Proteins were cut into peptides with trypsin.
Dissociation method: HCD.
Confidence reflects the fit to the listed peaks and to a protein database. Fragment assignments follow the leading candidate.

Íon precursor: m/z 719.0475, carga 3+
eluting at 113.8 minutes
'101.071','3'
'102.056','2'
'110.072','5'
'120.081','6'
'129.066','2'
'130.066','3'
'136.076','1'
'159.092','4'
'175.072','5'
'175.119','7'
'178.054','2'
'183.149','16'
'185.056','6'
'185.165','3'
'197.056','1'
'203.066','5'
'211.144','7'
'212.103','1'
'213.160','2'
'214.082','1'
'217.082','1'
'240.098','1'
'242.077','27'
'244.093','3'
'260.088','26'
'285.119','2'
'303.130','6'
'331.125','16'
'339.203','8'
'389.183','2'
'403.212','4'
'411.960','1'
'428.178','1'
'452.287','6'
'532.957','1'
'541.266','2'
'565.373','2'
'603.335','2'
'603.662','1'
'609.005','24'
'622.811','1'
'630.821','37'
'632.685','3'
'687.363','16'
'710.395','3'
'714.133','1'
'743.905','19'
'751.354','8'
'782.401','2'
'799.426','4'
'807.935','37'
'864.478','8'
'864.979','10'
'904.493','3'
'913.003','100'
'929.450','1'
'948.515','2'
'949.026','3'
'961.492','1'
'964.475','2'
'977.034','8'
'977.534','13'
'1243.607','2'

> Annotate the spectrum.
y1 175.119, y10^2 630.821, y11^2 687.363, y12^2 743.905, y13^2 807.935, y14^2 864.478, y15^2 913.003, y16^2 948.515, y16^3 632.685, y17^2 977.034, b2 203.066, b3 260.088, b4 331.125, b5 428.178, b6 541.266, b8 782.401, y10-17 1243.607, y13-17^2 799.426, y15-17^2 904.493, b2-18 185.056, b3-18 242.077, a2 175.072, a4 303.130, internal GA 129.066, internal PI-28 183.149, internal PI 211.144, internal PIQ 339.203, internal PIQL 452.287, internal PIQLI 565.373, imm Q 101.071, imm E 102.056, imm F 120.081, y14^2 M+1 864.979, y16^2 M+1 949.026, y17^2 M+1 977.534

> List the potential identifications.
DSGAPIQLIPFNREELAER
Reliability: 0.99